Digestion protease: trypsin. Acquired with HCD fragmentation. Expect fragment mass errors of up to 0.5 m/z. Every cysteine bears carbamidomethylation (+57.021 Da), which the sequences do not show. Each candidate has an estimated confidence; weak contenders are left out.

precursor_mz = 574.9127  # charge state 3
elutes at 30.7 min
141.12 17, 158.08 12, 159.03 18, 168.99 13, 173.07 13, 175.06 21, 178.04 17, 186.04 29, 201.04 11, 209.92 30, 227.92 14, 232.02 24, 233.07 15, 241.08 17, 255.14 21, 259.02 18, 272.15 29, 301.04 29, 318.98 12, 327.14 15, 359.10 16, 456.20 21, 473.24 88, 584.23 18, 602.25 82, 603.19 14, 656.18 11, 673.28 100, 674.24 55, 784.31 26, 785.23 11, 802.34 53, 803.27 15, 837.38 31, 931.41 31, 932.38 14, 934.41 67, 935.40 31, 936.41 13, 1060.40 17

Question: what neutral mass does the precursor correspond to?
1721.716 Da, which is the difference m/z − 1.00728 multiplied by 3.

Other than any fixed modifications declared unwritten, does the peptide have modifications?
No modification to report.

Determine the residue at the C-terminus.
R (arginine).

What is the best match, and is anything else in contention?
1. GTCVSSAEEEAENSPR (0.99)

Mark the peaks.
141.12 is b2-H2O; 158.08 is y1-NH3; 159.03 is b2; 175.06 is y1; 255.14 is y2-NH3; 272.15 is y2; 301.04 is b3-H2O; 318.98 is b3; 359.10 is y3; 456.20 is y4-NH3; 473.24 is y4; 584.23 is y5-H2O; 602.25 is y5; 603.19 is y5 M+1; 656.18 is y6-NH3; 673.28 is y6; 674.24 is y6 M+1; 784.31 is y7-H2O; 785.23 is y7-H2O M+1; 802.34 is y7; 803.27 is y7 M+1; 931.41 is y8; 932.38 is y8 M+1; 1060.40 is y9

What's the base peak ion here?
The m/z 673.28 peak is y6, meaning the last 6 residues (AENSPR), charge 1+.